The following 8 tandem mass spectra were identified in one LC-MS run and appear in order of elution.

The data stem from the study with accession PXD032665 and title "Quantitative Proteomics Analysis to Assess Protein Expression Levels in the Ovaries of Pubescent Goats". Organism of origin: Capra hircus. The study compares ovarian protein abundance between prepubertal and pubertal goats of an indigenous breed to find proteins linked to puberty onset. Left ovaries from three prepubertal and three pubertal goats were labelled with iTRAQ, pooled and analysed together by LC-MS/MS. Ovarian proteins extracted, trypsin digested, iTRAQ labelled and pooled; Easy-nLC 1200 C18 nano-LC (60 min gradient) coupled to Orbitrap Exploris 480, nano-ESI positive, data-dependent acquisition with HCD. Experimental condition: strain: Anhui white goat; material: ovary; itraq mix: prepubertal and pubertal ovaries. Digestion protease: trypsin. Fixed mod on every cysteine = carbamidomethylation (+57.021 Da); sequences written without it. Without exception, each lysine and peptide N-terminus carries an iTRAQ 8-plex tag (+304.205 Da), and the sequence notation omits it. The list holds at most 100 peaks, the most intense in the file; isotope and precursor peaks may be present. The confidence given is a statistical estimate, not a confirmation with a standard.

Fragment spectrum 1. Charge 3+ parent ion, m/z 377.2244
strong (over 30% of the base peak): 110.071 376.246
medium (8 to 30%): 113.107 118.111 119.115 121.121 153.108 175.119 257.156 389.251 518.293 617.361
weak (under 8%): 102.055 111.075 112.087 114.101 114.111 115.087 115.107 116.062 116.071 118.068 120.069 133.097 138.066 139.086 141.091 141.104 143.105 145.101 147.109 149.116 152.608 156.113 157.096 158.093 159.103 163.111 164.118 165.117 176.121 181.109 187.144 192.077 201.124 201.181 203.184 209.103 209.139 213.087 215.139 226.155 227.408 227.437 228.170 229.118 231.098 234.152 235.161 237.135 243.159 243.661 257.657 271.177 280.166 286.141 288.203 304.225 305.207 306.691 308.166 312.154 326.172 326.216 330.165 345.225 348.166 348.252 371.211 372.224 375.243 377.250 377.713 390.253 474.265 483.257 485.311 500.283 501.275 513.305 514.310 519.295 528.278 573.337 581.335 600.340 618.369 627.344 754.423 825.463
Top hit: AHVETLR
Chance of being right: 0.99
Elemental formula: C42[13C]7H84N15[15N]O14; Mass error: -3.9 ppm; Intensity explained: 67%
Matched peaks:
* 102.055 = immonium E
* 110.071 = immonium H
* 111.075 = immonium H M+1
* 112.087 = immonium R-NH3
* 113.107 = reporter
* 114.101 = reporter
* 114.111 = reporter
* 115.107 = reporter
* 118.111 = reporter
* 119.115 = reporter
* 121.121 = reporter
* 158.093 = y1-NH3
* 175.119 = y1
* 176.121 = y1 M+1
* 187.144 = TL-CO internal
* 201.124 = VE-CO internal
* 209.139 = HV-CO internal
* 213.087 = ET-H2O internal
* 215.139 = TL internal
* 229.118 = VE internal
* 231.098 = ET internal
* 237.135 = HV internal
* 257.156 = b2^2
* 257.657 = b2^2 M+1
* 271.177 = y2-NH3
* 288.203 = y2
* 306.691 = b3^2
* 312.154 = VET-H2O internal
* 330.165 = VET internal
* 348.252 = a1
* 371.211 = b4^2
* 372.224 = y3-NH3
* 389.251 = y3
* 390.253 = y3 M+1
* 485.311 = a2
* 500.283 = y4-H2O
* 513.305 = b2
* 514.310 = b2 M+1
* 518.293 = y4
* 519.295 = y4 M+1
* 600.340 = y5-NH3
* 617.361 = y5
* 618.369 = y5 M+1
* 754.423 = y6

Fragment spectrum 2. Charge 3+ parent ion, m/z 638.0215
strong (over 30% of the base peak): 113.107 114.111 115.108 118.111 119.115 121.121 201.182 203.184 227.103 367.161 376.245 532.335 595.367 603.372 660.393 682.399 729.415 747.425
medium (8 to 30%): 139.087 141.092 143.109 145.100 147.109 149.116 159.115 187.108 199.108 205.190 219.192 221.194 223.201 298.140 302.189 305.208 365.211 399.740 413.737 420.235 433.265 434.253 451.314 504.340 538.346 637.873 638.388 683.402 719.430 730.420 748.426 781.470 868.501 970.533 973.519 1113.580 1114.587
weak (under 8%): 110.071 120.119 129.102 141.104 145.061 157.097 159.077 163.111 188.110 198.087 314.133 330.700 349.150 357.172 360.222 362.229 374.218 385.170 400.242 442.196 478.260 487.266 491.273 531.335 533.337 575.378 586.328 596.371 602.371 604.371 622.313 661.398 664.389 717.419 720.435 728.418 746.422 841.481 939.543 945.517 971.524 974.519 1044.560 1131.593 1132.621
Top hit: AGVAGSPEASVSGSK
Chance of being right: 0.99
Elemental formula: C67[13C]14H138N22[15N]2O28; Mass error: -5.0 ppm; Intensity explained: 73%; Source protein: AHNAK nucleoprotein (AHNAK, A0A452EQJ4)
Matched peaks:
* 113.107 = reporter
* 114.111 = reporter
* 115.108 = reporter
* 118.111 = reporter
* 119.115 = reporter
* 120.119 = reporter
* 121.121 = reporter
* 129.102 = GV-CO internal
* 145.061 = GS internal
* 157.097 = GV internal
* 159.077 = AS internal
* 187.108 = SV internal
* 188.110 = SV internal M+1
* 199.108 = PE-CO internal
* 227.103 = PE internal
* 298.140 = PEA internal
* 305.208 = tag ion
* 314.133 = SPE internal
* 376.245 = b1
* 385.170 = SPEA internal
* 433.265 = b2
* 451.314 = y1
* 504.340 = a3
* 532.335 = b3
* 533.337 = b3 M+1
* 538.346 = y2
* 575.378 = a4
* 595.367 = y3
* 596.371 = y3 M+1
* 603.372 = b4
* 604.371 = b4 M+1
* 660.393 = b5
* 661.398 = b5 M+1
* 664.389 = y4-H2O
* 682.399 = y4
* 683.402 = y4 M+1
* 719.430 = a6
* 720.435 = a6 M+1
* 729.415 = b6-H2O
* 730.420 = b6-H2O M+1
* 747.425 = b6
* 748.426 = b6 M+1
* 781.470 = y5
* 868.501 = y6
* 939.543 = y7
* 945.517 = a8
* 973.519 = b8
* 974.519 = b8 M+1
* 1044.560 = b9
* 1113.580 = b10-H2O
* 1114.587 = b10-H2O M+1
* 1131.593 = b10

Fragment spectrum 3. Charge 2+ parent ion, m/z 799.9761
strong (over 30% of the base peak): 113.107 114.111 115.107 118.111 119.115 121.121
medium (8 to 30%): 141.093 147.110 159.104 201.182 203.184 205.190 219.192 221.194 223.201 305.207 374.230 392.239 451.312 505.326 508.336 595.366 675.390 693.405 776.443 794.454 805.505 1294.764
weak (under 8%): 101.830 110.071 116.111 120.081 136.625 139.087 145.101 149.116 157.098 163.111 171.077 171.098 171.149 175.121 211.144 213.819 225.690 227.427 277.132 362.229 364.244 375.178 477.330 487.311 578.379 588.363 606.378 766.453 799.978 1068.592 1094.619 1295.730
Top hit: SITSTPLSGK
Chance of being right: 0.99
Elemental formula: C56[13C]14H123N17[15N]2O22; Mass error: -7.7 ppm; Intensity explained: 70%; Source protein: Retinoic acid induced 14 (RAI14, A0A452FII2)
Matched peaks:
* 113.107 = reporter
* 114.111 = reporter
* 115.107 = reporter
* 116.111 = reporter
* 118.111 = reporter
* 119.115 = reporter
* 121.121 = reporter
* 364.244 = a1
* 392.239 = b1
* 451.312 = y1
* 477.330 = a2
* 487.311 = b2-H2O
* 505.326 = b2
* 508.336 = y2
* 578.379 = a3
* 588.363 = b3-H2O
* 595.366 = y3
* 606.378 = b3
* 675.390 = b4-H2O
* 693.405 = b4
* 766.453 = a5
* 776.443 = b5-H2O
* 794.454 = b5
* 799.978 = p^2
* 805.505 = y5
* 1094.619 = y8

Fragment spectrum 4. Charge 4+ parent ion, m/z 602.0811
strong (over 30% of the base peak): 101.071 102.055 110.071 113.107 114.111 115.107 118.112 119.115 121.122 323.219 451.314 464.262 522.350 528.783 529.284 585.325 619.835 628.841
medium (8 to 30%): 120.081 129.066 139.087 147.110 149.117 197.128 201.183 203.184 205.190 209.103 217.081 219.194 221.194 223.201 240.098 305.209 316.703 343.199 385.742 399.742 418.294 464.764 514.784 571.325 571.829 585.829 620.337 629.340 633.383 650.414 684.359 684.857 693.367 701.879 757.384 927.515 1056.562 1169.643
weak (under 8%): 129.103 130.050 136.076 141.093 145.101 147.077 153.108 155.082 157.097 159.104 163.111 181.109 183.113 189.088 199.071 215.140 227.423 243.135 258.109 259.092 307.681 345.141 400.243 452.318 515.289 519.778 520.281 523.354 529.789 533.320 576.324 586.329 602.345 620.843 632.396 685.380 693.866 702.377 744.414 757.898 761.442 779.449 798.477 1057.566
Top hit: HATALEELSEQLEQAK
Chance of being right: 0.99
Elemental formula: C90[13C]14H173N27[15N]2O35; Mass error: -4.4 ppm; Intensity explained: 73%
Matched peaks:
* 101.071 = immonium Q
* 102.055 = immonium E
* 110.071 = immonium H
* 113.107 = reporter
* 114.111 = reporter
* 115.107 = reporter
* 118.112 = reporter
* 119.115 = reporter
* 121.122 = reporter
* 189.088 = SE-CO internal
* 199.071 = SE-H2O internal
* 215.140 = LE-CO internal
* 217.081 = SE internal
* 240.098 = EQ-H2O internal
* 243.135 = LE internal
* 258.109 = EQ internal
* 259.092 = EE internal
* 305.209 = tag ion
* 307.681 = b3^2
* 343.199 = b4^2
* 345.141 = SEQ internal
* 399.742 = b5^2
* 400.243 = b5^2 M+1
* 451.314 = y1
* 452.318 = y1 M+1
* 464.262 = b6^2
* 464.764 = b6^2 M+1
* 519.778 = b7-H2O^2
* 520.281 = b7-H2O^2 M+1
* 522.350 = y2
* 523.354 = y2 M+1
* 528.783 = b7^2
* 529.284 = b7^2 M+1
* 529.789 = b7^2 M+2
* 576.324 = b8-H2O^2
* 585.325 = b8^2
* 585.829 = b8^2 M+1
* 586.329 = b8^2 M+2
* 619.835 = b9-H2O^2
* 620.337 = b9-H2O^2 M+1
* 620.843 = b9-H2O^2 M+2
* 628.841 = b9^2
* 629.340 = b9^2 M+1
* 633.383 = y3-NH3
* 650.414 = y3
* 684.359 = b10-H2O^2
* 684.857 = b10-H2O^2 M+1
* 693.367 = b10^2
* 693.866 = b10^2 M+1
* 757.384 = b11^2
* 761.442 = y4-H2O
* 779.449 = y4
* 798.477 = b5
* 927.515 = b6
* 1056.562 = b7
* 1057.566 = b7 M+1
* 1169.643 = b8

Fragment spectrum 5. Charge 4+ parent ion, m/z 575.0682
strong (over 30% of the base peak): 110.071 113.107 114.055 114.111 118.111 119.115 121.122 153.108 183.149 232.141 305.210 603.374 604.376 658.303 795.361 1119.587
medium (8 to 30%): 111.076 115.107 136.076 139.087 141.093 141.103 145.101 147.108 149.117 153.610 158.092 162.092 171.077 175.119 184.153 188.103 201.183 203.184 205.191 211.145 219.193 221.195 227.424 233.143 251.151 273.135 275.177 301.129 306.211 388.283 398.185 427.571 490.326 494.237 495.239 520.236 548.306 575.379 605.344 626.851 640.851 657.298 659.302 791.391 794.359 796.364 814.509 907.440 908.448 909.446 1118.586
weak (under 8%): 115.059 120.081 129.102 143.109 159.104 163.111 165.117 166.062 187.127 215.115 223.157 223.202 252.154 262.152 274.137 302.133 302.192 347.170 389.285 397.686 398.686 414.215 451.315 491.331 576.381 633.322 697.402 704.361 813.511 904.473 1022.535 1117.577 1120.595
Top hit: NEKDNALLSAIEESR
Chance of being right: 0.90
Elemental formula: C83[13C]14H165N27[15N]2O34; Mass error: -2.1 ppm; Intensity explained: 25%; Source protein: Nuclear pore complex protein Nup93 (NUP93, A0A8C2RNI1)
Matched peaks:
* 113.107 = reporter
* 114.111 = reporter
* 115.107 = reporter
* 118.111 = reporter
* 119.115 = reporter
* 121.122 = reporter
* 158.092 = y1-NH3
* 175.119 = y1
* 262.152 = y2
* 520.236 = y4
* 548.306 = b2
* 605.344 = b5^2
* 633.322 = y5
* 640.851 = b6^2
* 697.402 = b7^2
* 704.361 = y6
* 791.391 = y7
* 904.473 = y8

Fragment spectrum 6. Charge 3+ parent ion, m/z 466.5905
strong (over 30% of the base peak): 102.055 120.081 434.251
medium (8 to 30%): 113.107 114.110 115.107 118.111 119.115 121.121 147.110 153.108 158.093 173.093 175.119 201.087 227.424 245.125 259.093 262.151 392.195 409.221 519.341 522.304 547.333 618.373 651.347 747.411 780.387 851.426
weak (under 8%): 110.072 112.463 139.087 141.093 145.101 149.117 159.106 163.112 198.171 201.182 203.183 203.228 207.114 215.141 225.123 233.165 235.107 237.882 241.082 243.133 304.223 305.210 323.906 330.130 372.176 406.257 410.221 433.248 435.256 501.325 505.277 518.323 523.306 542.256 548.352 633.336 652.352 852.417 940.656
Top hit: EIAEELFSR
Chance of being right: 0.99
Elemental formula: C55[13C]7H100N15[15N]O20; Mass error: -0.6 ppm; Intensity explained: 77%; Source protein: AMP deaminase (AMPD2, A0A8C2RI53)
Matched peaks:
* 102.055 = immonium E
* 113.107 = reporter
* 114.110 = reporter
* 115.107 = reporter
* 118.111 = reporter
* 119.115 = reporter
* 121.121 = reporter
* 158.093 = y1-NH3
* 173.093 = AE-CO internal
* 175.119 = y1
* 201.087 = AE internal
* 207.114 = FS-CO internal
* 215.141 = EL-CO internal
* 225.123 = EL-H2O internal
* 235.107 = FS internal
* 241.082 = EE-H2O internal
* 243.133 = EL internal
* 245.125 = y2-NH3
* 259.093 = EE internal
* 262.151 = y2
* 305.210 = tag ion
* 330.130 = AEE internal
* 372.176 = EEL internal
* 392.195 = y3-NH3
* 406.257 = a1
* 409.221 = y3
* 410.221 = y3 M+1
* 434.251 = b1
* 435.256 = b1 M+1
* 505.277 = y4-NH3
* 519.341 = a2
* 522.304 = y4
* 523.306 = y4 M+1
* 547.333 = b2
* 618.373 = b3
* 633.336 = y5-H2O
* 651.347 = y5
* 652.352 = y5 M+1
* 747.411 = b4
* 780.387 = y6
* 851.426 = y7

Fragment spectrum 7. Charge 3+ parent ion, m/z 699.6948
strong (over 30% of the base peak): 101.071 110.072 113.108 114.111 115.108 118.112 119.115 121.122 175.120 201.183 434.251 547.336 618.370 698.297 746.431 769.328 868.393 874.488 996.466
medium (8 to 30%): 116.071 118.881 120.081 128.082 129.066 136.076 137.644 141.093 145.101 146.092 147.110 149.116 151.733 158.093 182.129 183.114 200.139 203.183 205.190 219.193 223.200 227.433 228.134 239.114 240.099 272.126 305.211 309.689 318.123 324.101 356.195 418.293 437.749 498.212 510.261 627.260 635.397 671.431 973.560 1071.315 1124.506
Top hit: ELAQQVQQVAAEYCR
Chance of being right: 0.99
Elemental formula: C82[13C]7H145N26[15N]O29S; Mass error: -0.1 ppm; Intensity explained: 69%
Matched peaks:
* 101.071 = immonium Q
* 113.108 = reporter
* 114.111 = reporter
* 115.108 = reporter
* 118.112 = reporter
* 119.115 = reporter
* 121.122 = reporter
* 136.076 = immonium Y
* 158.093 = y1-NH3
* 175.120 = y1
* 200.139 = QV-CO internal
* 228.134 = QV internal
* 305.211 = tag ion
* 318.123 = y2-NH3
* 324.101 = YC internal
* 434.251 = b1
* 498.212 = y3
* 547.336 = b2
* 618.370 = b3
* 627.260 = y4
* 746.431 = b4
* 769.328 = y6
* 868.393 = y7
* 874.488 = b5
* 973.560 = b6
* 996.466 = y8
* 1124.506 = y9

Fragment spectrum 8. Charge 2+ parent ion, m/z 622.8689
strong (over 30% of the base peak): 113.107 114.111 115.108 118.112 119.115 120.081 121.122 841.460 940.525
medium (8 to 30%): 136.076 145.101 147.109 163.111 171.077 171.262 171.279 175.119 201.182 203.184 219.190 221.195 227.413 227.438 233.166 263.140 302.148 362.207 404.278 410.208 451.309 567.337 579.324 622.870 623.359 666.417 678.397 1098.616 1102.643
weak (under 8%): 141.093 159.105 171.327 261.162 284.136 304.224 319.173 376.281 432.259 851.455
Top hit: VYVFIGSR
Chance of being right: 0.99
Elemental formula: C52[13C]7H93N14[15N]O14; Mass error: +0.1 ppm; Intensity explained: 63%
Matched peaks:
* 113.107 = reporter
* 114.111 = reporter
* 115.108 = reporter
* 118.112 = reporter
* 119.115 = reporter
* 121.122 = reporter
* 136.076 = immonium Y
* 175.119 = y1
* 302.148 = y3-NH3
* 319.173 = y3
* 376.281 = a1
* 404.278 = b1
* 410.208 = YVF internal
* 432.259 = y4
* 567.337 = b2
* 579.324 = y5
* 622.870 = p^2
* 666.417 = b3
* 678.397 = y6
* 841.460 = y7